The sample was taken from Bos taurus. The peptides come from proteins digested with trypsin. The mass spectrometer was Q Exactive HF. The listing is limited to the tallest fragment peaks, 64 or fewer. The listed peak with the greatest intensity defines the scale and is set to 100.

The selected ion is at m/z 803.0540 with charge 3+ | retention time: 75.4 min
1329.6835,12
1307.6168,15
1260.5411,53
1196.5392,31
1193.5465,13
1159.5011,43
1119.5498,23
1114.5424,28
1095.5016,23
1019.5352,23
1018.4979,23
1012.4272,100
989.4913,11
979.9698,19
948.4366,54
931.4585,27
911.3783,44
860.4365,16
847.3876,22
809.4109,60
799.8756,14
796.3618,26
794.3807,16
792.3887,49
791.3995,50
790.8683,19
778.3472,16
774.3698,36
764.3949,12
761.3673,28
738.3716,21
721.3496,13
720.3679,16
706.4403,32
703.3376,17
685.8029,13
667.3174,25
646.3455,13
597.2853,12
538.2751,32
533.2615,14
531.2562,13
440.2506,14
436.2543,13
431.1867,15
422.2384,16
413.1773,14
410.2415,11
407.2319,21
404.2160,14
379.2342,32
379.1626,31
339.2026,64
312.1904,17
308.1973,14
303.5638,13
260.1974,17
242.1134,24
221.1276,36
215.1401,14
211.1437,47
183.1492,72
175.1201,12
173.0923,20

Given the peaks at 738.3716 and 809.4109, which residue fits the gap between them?
That is a gap of 71.0393, so it matches alanine (A) (residue mass 71.0371).

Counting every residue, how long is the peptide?
22 amino acid residues.

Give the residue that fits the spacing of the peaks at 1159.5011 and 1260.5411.
The step is 101.0400; threonine (T) has residue mass 101.0477 and matches it.

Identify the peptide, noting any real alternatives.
{"ATSNGPPLAPLQTFTDEEMM(+15.99)IK": 0.95}

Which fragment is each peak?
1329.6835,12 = none
1307.6168,15 = none
1260.5411,53 = y10
1196.5392,31 = none
1193.5465,13 = none
1159.5011,43 = y9
1119.5498,23 = none
1114.5424,28 = none
1095.5016,23 = y9-CH4SO
1019.5352,23 = b11
1018.4979,23 = none
1012.4272,100 = y8
989.4913,11 = none
979.9698,19 = y17-H2O++
948.4366,54 = y8-CH4SO
931.4585,27 = y16-H2O++
911.3783,44 = y7
860.4365,16 = none
847.3876,22 = y7-CH4SO
809.4109,60 = b9
799.8756,14 = y13++
796.3618,26 = y6
794.3807,16 = none
792.3887,49 = b9-NH3
791.3995,50 = b9-H2O
790.8683,19 = y13-H2O++
778.3472,16 = y6-H2O
774.3698,36 = none
764.3949,12 = none
761.3673,28 = none
738.3716,21 = b8
721.3496,13 = b8-NH3
720.3679,16 = b8-H2O
706.4403,32 = none
703.3376,17 = none
685.8029,13 = y11-H2O++
667.3174,25 = y5
646.3455,13 = none
597.2853,12 = none
538.2751,32 = y4
533.2615,14 = none
531.2562,13 = none
440.2506,14 = int(PLQT)
436.2543,13 = none
431.1867,15 = b5
422.2384,16 = none
413.1773,14 = b5-H2O
410.2415,11 = int(APLQ)
407.2319,21 = y3
404.2160,14 = none
379.2342,32 = int(PPLA)
379.1626,31 = none
339.2026,64 = int(PLQ)
312.1904,17 = none
308.1973,14 = int(PPL)
303.5638,13 = none
260.1974,17 = y2
242.1134,24 = b3-H2O
221.1276,36 = none
215.1401,14 = none
211.1437,47 = int(PL)
183.1492,72 = int(PL-CO)
175.1201,12 = none
173.0923,20 = b2

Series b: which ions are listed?
b2, b5, b8, b9 and b11.

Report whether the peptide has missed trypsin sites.
No site was missed.